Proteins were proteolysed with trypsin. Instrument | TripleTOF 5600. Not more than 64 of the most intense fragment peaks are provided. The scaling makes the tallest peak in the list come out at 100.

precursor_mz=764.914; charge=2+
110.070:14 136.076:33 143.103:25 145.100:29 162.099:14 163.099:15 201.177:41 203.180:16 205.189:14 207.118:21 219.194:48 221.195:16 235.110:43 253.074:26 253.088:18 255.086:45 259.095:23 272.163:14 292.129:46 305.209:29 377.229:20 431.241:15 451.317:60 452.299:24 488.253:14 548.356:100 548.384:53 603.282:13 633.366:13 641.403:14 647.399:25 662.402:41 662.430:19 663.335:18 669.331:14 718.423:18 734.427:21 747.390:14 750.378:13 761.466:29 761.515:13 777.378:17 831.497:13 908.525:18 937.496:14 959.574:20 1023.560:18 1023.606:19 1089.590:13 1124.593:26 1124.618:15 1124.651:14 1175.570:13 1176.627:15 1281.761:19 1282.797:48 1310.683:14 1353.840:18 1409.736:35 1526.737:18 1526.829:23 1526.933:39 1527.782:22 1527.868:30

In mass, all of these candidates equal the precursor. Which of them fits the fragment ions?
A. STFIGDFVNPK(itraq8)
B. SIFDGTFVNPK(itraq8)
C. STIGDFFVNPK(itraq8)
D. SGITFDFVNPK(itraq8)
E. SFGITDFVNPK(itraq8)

E
Ion matches (b and y): 3 for A, 2 for B, 2 for C, 3 for D and 6 for E.

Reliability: confident, 99%
Ions assigned: b2 at 235.110, b3 at 292.129, intact tag at 305.209, y1 at 451.317, b5-18 at 488.253, b6-18 at 603.282, y3 at 662.402, y6 at 1023.560, y7 at 1124.618